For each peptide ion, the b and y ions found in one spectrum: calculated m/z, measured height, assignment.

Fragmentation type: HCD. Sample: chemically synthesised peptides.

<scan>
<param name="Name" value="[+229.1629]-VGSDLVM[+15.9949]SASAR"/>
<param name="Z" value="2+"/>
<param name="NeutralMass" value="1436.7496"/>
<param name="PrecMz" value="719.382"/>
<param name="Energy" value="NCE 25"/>
<masses>175.12 246.16 329.24 386.26 404.23 473.29 491.26 588.32 701.40 737.36 800.47 850.45 1105.58 1109.53</masses>
<heights>38 6 73 8 7 6 9 100 18 7 20 47 5 24</heights>
<ann>"y1" "y2" "b1" "b2" "y4" "b3" "y5" "b4" "b5" "y7" "b6" "y8" "b9" "y11"</ann>
</scan>

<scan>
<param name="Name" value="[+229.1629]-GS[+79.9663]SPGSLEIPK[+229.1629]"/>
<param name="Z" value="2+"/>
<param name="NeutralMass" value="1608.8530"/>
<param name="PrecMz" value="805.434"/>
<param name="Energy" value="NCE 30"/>
<masses>287.19 376.28 454.19 473.33 541.22 586.41 638.27 695.30 715.46 828.54 895.41 915.57 972.59 1024.45 1069.65 1137.54 1156.68</masses>
<heights>8 9 14 100 8 15 2 1 8 4 1 2 5 11 20 15 13</heights>
<ann>"b1" "y1" "b2" "y2" "b3" "y3" "b4" "b5" "y4" "y5" "b7" "y6" "y7" "b8" "y8" "b9" "y9"</ann>
</scan>

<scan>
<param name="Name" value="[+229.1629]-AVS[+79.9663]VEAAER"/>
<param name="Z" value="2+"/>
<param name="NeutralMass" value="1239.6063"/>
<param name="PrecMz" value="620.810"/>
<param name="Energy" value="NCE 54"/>
<masses>175.12 288.14 301.21 304.16 375.20 400.28 446.24 575.28 674.35</masses>
<heights>100 1 68 7 5 21 15 2 1</heights>
<ann>"y1" "y5²⁺" "b1" "y2" "y3" "b2" "y4" "y5" "y6"</ann>
</scan>

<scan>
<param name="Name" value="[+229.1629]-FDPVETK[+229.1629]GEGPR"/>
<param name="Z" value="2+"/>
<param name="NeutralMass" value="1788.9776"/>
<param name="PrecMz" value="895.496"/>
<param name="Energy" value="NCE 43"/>
<masses>175.12 272.17 329.19 377.24 458.24 487.29 492.27 515.26 551.81 589.32 601.34 649.87 688.39 731.40 808.44 817.43 872.52 918.48 973.56 1102.61 1298.73 1413.75</masses>
<heights>15 9 55 27 4 3 100 9 1 5 2 19 5 2 1 11 3 1 10 3 36 1</heights>
<ann>"y1" "y2" "y3" "b1" "y4" "y7²⁺" "b2" "y5" "y8²⁺" "b3" "y9²⁺" "y10²⁺" "b4" "b9²⁺" "b11²⁺" "b5" "y6" "b6" "y7" "y8" "y10" "y11"</ann>
</scan>